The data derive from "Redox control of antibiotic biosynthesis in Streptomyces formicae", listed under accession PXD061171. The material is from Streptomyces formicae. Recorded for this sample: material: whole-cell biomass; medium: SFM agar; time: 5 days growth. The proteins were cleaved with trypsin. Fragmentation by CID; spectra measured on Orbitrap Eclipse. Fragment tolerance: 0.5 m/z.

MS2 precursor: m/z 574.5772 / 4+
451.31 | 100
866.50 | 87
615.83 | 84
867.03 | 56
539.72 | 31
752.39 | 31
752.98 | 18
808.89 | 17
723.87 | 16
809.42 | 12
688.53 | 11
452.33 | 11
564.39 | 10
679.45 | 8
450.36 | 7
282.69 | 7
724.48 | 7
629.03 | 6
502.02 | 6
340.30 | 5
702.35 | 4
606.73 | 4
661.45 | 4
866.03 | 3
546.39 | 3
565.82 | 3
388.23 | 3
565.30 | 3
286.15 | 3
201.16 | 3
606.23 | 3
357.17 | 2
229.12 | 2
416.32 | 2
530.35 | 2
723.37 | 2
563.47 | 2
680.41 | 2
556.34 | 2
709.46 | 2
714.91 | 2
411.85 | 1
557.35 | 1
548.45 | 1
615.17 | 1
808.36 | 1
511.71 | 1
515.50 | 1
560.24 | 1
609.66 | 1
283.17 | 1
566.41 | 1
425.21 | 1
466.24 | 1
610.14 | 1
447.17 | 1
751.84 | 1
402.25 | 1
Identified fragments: y1 (451.31) | y2 (564.39) | y2^2+ (282.69) | y3 (679.45) | y3^2+ (340.30) | b10^2+ (688.53) | b11^2+ (723.87) | b12^2+ (752.39) | b13^2+ (808.89) | b14^2+ (866.50) | y3-H2O (661.45) | y1 isotope (452.33) | y2 isotope (565.30) | y3 isotope (680.41)
Shortlist:
- (tmtpro)-VAAYLAEHDTAGLDIK(tmtpro)	99%
Mods: a TMTpro tag on the N-terminus and a TMTpro tag on K16; Chemical formula: C91[13C]14H169N21[15N]4O31; Share of listed intensity explained: 52%; Bond coverage: 6 of 15; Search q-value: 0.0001; Precursor neutral mass: 2294.280 Da